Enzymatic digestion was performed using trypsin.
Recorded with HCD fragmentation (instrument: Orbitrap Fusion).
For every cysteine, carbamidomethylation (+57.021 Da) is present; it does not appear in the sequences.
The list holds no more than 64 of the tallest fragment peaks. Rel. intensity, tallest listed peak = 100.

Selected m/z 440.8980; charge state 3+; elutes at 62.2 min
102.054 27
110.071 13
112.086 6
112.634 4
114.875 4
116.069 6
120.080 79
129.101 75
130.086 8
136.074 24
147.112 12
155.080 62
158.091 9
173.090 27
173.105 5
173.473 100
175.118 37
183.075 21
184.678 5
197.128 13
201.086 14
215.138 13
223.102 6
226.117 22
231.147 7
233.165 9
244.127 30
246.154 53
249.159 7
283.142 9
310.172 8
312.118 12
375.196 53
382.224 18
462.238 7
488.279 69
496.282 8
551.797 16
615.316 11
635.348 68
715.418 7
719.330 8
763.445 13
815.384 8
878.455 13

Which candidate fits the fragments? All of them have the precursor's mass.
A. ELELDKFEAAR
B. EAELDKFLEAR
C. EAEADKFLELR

Candidate B.

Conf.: 99%
Fragment assignments: 175.12 [y(1)+ +R]; 246.15 [y(2)+ +A]; 375.20 [y(3)+ +E]; 488.28 [y(4)+ +L]; 635.35 [y(5)+ +F]; 763.45 [y(6)+ +K]; 382.22 [y(6)++]; 496.28 [y(8)++ +LD]; 201.09 [b(2)+ +EA]; 158.09 [y(1)-NH3+]; 551.80 [y(9)-H2O++]; 183.08 [b(2)-H2O+]; 312.12 [b(3)-H2O+]; 815.38 [b(7)-H2O+]; 102.05 [a(1)+]; 173.09 [a(2)+]; 244.13 [internal DK]; 112.09 [immonium R-NH3]; 120.08 [immonium F]